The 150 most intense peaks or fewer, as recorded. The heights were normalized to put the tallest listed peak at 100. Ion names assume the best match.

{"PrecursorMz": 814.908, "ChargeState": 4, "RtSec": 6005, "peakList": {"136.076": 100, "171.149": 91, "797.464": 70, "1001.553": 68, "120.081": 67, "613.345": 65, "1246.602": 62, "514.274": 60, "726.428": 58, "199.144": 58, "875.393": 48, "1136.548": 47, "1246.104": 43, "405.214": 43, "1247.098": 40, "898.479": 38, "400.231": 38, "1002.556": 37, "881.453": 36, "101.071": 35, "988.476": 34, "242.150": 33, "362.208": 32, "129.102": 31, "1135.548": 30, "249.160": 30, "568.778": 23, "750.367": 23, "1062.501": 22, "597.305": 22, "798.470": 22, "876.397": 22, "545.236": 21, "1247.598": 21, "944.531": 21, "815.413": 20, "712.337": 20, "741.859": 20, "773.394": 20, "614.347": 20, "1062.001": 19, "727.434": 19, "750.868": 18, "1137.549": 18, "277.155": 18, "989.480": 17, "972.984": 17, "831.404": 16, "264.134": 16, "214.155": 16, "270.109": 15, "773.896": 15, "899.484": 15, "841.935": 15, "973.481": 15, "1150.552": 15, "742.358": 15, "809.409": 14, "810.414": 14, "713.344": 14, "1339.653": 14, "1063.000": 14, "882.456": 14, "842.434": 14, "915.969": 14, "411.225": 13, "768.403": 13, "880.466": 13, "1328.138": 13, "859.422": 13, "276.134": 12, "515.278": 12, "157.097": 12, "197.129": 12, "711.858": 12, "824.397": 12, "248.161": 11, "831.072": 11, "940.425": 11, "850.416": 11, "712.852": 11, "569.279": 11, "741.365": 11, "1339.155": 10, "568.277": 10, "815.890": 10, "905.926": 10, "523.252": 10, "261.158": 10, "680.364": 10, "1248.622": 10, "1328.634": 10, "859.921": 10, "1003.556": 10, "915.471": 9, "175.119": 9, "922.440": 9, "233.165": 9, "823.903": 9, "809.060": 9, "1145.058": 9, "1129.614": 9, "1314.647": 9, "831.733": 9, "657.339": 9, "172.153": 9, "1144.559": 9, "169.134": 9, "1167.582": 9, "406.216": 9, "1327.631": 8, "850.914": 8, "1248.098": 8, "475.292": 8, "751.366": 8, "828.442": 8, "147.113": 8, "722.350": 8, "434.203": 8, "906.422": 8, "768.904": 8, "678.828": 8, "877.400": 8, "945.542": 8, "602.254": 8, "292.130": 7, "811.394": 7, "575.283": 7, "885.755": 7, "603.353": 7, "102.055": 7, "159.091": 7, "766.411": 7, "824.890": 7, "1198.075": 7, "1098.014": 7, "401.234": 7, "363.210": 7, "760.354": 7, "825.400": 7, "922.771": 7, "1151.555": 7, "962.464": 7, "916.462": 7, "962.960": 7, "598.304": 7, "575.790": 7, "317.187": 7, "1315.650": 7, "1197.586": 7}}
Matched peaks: [(147.113, "y1"), (248.161, "y2"), (411.225, "y3"), (597.305, "y4"), (712.337, "y5"), (875.393, "y6"), (988.476, "y7"), (1135.548, "y8"), (568.277, "y8++"), (1248.622, "y9"), (1062.001, "y16++"), (1197.586, "y19++"), (1246.104, "y20++"), (831.072, "y20+++"), (1327.631, "y21++"), (199.144, "b2"), (362.208, "b3"), (475.292, "b4"), (603.353, "b5"), (766.411, "b6"), (129.102, "y1-H2O"), (171.149, "a2"), (405.214, "YLQ internal"), (101.071, "imm. Q"), (120.081, "imm. F"), (136.076, "imm. Y"), (159.091, "imm. W"), (172.153, "a2 iso1"), (363.210, "b3 iso1"), (406.216, "YLQ internal iso1"), (598.304, "y4 iso1"), (713.344, "y5 iso1"), (831.404, "y20+++ iso1"), (831.733, "y20+++ iso2"), (876.397, "y6 iso1"), (877.400, "y6 iso2"), (989.480, "y7 iso1"), (1062.501, "y16++ iso1"), (1063.000, "y16++ iso2"), (1246.602, "y20++ iso1"), (1247.098, "y20++ iso2"), (1247.598, "y20++ iso3"), (1328.138, "y21++ iso1"), (1328.634, "y21++ iso2")]
Candidate: VVYLQYPSLAPHHQC(cam)SQLFLYDWYTK, 99%
Mods: carbamidomethylation on C15
Calculated mass: 3255.5852 Da
Intensity explained: 39%
Bonds covered: 16 of 25
Measured neutral mass: 3255.603 Da
Probably mixed in: QLISTHFAPGDFQGFALVNPQR/3 at m/z 815.10, with y1 175.119, b2 242.150, y3 400.231, y4 514.274, y5 613.345, y6 726.428, y7 797.464, b8 898.479, y8 944.531, y9 1001.553, y10 1129.614, b11 1167.582, b12 1314.647

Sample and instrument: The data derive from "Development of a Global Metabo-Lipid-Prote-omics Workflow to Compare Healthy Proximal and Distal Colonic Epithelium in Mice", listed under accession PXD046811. Material from Mus musculus was analysed. Experimental condition: genotype: wild type; health: healthy. Proteolysis: trypsin. Spectra were acquired by HCD fragmentation; the instrument was Q Exactive HF-X.